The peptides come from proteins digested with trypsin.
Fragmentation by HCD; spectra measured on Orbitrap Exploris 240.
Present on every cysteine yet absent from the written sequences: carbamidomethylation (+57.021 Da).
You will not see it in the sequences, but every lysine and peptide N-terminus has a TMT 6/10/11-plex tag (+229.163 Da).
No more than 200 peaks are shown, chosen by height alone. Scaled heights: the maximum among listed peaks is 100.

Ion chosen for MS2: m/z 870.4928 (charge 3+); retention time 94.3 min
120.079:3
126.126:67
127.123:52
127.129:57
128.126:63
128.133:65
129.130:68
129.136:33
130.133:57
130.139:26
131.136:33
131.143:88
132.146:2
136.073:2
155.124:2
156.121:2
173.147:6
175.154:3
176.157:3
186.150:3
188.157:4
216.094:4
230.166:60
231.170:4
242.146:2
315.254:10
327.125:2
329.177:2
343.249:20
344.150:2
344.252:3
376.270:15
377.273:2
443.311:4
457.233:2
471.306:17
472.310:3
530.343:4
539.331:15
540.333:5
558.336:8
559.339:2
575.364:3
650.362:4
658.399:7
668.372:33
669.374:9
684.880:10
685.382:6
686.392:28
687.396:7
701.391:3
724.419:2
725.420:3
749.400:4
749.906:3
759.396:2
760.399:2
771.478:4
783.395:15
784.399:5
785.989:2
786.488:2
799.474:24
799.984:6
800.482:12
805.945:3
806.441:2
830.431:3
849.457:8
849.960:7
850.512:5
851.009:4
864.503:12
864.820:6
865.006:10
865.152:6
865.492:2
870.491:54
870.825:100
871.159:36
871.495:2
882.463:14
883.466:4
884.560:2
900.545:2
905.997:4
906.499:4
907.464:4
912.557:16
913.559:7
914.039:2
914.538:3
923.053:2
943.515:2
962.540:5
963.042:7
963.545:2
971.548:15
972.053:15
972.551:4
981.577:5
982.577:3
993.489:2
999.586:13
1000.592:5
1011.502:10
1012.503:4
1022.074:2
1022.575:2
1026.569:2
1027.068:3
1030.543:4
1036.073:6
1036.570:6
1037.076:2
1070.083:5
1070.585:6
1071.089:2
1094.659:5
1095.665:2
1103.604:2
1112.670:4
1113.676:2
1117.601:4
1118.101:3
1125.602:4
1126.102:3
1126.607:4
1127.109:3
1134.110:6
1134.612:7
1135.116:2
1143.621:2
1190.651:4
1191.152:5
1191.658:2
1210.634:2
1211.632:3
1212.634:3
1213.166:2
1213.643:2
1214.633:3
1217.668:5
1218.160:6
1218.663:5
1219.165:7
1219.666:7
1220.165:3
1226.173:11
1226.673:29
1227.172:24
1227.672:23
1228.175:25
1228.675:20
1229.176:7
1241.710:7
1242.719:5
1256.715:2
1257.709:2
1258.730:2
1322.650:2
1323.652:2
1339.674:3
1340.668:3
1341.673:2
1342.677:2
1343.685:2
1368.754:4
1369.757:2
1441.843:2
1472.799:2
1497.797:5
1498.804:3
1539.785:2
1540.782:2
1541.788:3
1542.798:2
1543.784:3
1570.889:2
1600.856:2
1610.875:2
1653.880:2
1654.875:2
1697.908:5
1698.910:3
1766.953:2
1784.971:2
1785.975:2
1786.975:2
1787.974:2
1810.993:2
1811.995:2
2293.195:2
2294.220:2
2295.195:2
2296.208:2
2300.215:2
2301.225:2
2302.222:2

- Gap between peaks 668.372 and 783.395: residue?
  The step is 115.023; aspartate (D) has residue mass 115.027 and matches it.

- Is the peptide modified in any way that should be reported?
  None.

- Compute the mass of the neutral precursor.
  M = (m/z − 1.00728) × 3 = 2608.457 Da.

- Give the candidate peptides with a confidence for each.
  LQSQLLSIEKEVDEYK 0.99

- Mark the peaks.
  376.270 is y1; 539.331 is y2; 668.372 is y3; 783.395 is y4; 882.463 is y5; 1011.502 is y6; 1368.754 is y7; 684.880 is y7²⁺; 1497.797 is y8; 749.400 is y8²⁺; 1610.875 is y9; 805.945 is y9²⁺; 1697.908 is y10; 849.457 is y10²⁺; 1810.993 is y11; 905.997 is y11²⁺; 962.540 is y12²⁺; 1026.569 is y13²⁺; 1070.083 is y14²⁺; 1134.110 is y15²⁺; 343.249 is b1; 471.306 is b2; 558.336 is b3; 686.392 is b4; 799.474 is b5; 912.557 is b6; 999.586 is b7; 1112.670 is b8; 1241.710 is b9; 864.503 is b11²⁺; 914.039 is b12²⁺; 971.548 is b13²⁺; 1036.073 is b14²⁺; 1117.601 is b15²⁺; 650.362 is y3-H2O; 993.489 is y6-H2O; 1125.602 is y15-NH3²⁺; 981.577 is b7-H2O; 1094.659 is b8-H2O; 963.042 is b13-NH3²⁺; 315.254 is a1; 443.311 is a2; 530.343 is a3; 658.399 is a4; 771.478 is a5; 884.560 is a6; 864.820 is precursor-NH3³⁺; 870.491 is precursor³⁺; 216.094 is internal QS; 242.146 is internal QL; 329.177 is internal SQL; 344.150 is internal QSQ; 457.233 is internal QSQL; 701.391 is internal KEVD; 136.073 is immonium Y; 230.166 is tag ion; 126.126 is reporter; 127.123 is reporter; 127.129 is reporter; 128.126 is reporter; 128.133 is reporter; 129.130 is reporter; 129.136 is reporter; 130.133 is reporter; 130.139 is reporter; 131.136 is reporter; 131.143 is reporter; 132.146 is reporter M+1; 231.170 is tag ion M+1; 344.252 is b1 M+1; 377.273 is y1 M+1; 472.310 is b2 M+1; 540.333 is y2 M+1; 559.339 is b3 M+1; 669.374 is y3 M+1; 685.382 is y7²⁺ M+1; 687.396 is b4 M+1; 749.906 is y8²⁺ M+1; 784.399 is y4 M+1; 800.482 is b5 M+1; 806.441 is y9²⁺ M+1; 849.960 is y10²⁺ M+1; 865.006 is b11²⁺ M+1; 865.152 is precursor-NH3³⁺ M+1; 865.492 is precursor-NH3³⁺ M+2; 870.825 is precursor³⁺ M+1; 871.159 is precursor³⁺ M+2; 871.495 is precursor³⁺ M+3; 883.466 is y5 M+1; 906.499 is y11²⁺ M+1; 913.559 is b6 M+1; 914.538 is b12²⁺ M+1; 963.545 is b13-NH3²⁺ M+1; 972.053 is b13²⁺ M+1; 972.551 is b13²⁺ M+2; 982.577 is b7-H2O M+1; 1000.592 is b7 M+1; 1012.503 is y6 M+1; 1027.068 is y13²⁺ M+1; 1036.570 is b14²⁺ M+1; 1037.076 is b14²⁺ M+2; 1070.585 is y14²⁺ M+1; 1071.089 is y14²⁺ M+2; 1095.665 is b8-H2O M+1; 1113.676 is b8 M+1; 1118.101 is b15²⁺ M+1; 1126.102 is y15-NH3²⁺ M+1; 1126.607 is y15-NH3²⁺ M+2; 1127.109 is y15-NH3²⁺ M+3; 1134.612 is y15²⁺ M+1; 1135.116 is y15²⁺ M+2; 1242.719 is b9 M+1; 1369.757 is y7 M+1; 1498.804 is y8 M+1; 1698.910 is y10 M+1; 1811.995 is y11 M+1

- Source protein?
  Dynamin-1 (Dnm1, P39053), residues 300 to 315.

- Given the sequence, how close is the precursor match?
  theoretical_mz=870.5050; error=-14.0 ppm.